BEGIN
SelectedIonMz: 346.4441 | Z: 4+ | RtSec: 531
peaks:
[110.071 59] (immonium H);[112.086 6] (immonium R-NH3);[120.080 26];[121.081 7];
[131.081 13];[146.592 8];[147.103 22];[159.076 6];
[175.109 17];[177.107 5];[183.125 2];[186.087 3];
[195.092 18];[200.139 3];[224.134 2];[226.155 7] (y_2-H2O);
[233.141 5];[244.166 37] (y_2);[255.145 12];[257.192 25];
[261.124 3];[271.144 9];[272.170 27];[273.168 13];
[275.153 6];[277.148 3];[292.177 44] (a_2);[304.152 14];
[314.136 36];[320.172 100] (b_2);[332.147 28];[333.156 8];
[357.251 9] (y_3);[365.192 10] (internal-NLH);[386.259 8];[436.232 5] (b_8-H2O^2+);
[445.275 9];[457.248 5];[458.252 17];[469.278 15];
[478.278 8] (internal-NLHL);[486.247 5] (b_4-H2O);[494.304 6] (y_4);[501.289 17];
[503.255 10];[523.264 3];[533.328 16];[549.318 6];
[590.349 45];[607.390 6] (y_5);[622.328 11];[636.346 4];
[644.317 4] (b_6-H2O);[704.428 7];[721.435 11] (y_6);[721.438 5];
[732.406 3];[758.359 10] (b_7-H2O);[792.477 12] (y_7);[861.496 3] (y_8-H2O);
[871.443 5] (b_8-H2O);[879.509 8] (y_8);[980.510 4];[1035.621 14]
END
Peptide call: RYPSSANLHLPK, probability 99%
Formula: C62H99N19O17; Theoretical neutral mass: 1381.7466 Da; Mass error: +0.5 ppm; Bond coverage: 8 of 11; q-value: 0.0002; Measured neutral mass: 1381.747 Da

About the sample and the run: Cleavage enzyme: trypsin.